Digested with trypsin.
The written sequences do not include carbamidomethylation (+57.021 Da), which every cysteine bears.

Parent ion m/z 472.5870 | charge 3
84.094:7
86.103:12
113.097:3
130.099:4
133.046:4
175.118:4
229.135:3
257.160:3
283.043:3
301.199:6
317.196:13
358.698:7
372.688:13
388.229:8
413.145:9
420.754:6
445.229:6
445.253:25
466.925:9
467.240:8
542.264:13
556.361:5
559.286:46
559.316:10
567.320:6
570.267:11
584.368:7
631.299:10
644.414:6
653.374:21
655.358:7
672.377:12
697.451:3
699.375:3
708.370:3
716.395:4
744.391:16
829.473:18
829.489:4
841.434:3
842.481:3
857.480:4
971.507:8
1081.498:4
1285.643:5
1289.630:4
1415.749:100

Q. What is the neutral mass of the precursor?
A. Mass (neutral) 1414.739 Da, computed as (m/z − 1.00728) × 3.

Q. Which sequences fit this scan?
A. KRGEICINGAAAR (confidence 98%)

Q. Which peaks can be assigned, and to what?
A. 175.118 y1, 317.196 y3, 372.688 b6 2+, 388.229 y4, 445.253 y5, 542.264 y6-NH3, 559.286 y6, 567.320 b5-NH3, 655.358 y7-NH3, 672.377 y7, 744.391 b6, 829.473 a7, 857.480 b7, 971.507 b8, 1415.749 precursor

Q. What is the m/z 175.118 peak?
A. m/z 175.118 = y1; the last residue (R), charge 1+.

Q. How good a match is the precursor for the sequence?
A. That is an error of -5.0 ppm, since the calculated m/z is 472.5894.